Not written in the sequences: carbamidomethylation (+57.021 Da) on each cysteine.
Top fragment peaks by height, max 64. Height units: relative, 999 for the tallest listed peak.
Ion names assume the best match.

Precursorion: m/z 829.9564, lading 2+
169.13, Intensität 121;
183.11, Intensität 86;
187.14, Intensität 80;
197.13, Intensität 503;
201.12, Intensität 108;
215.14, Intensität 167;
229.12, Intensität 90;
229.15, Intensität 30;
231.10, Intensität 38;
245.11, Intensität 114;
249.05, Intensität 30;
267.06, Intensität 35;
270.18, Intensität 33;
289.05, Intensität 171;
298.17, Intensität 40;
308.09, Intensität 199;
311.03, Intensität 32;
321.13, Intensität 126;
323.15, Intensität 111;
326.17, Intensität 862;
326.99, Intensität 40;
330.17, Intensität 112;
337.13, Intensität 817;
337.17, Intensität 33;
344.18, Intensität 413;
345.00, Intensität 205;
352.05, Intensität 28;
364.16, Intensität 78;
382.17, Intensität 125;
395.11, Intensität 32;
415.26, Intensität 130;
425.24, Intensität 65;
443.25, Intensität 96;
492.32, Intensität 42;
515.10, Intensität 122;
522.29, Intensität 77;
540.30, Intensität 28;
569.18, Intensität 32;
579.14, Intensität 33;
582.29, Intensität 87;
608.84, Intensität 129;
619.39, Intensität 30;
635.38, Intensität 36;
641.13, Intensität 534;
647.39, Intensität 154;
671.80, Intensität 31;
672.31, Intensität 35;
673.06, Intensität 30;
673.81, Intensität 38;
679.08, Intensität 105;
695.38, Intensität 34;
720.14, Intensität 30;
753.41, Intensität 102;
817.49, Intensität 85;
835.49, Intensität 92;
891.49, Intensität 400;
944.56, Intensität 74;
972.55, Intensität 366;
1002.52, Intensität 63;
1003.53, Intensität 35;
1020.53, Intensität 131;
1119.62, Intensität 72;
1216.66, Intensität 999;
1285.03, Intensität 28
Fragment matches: TV-H2O internal = 183.11, a2 = 187.14, b2-H2O = 197.13, TV internal = 201.12, b2 = 215.14, EV internal = 229.12, TE internal = 231.10, y2 = 245.11, b3-H2O = 326.17, TEV internal = 330.17, b3 = 344.18, y3-H2O = 364.16, y3 = 382.17, a4 = 415.26, b4-H2O = 425.24, b4 = 443.25, b5-H2O = 522.29, b5 = 540.30, y5 = 582.29, y11++ = 608.84, PVEPVL internal = 635.38, PVLTVH internal = 647.39, y6 = 695.38, y8 = 891.49, y9-H2O = 1002.52, y9 = 1020.53, y10 = 1119.62, y11 = 1216.66
Proposed sequence: LTEVPVEPVLTVHPE
Confidence in the match: 99%
Modified residues: none; Precursor mass error: +3.3 ppm; Bond coverage: 10 of 14; Organism: Homo sapiens; Measured neutral mass: 1657.898 Da

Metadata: The sample was prepared from Homo sapiens. The sample: material: cells; genotype: transient expression of FLAG-hAha1 Y223E and Y223F mutants; extract: anti-FLAG immunoprecipitate; mixed pull-downs: Aha1 Y223E vs Aha1 Y223F. Fragmented using HCD.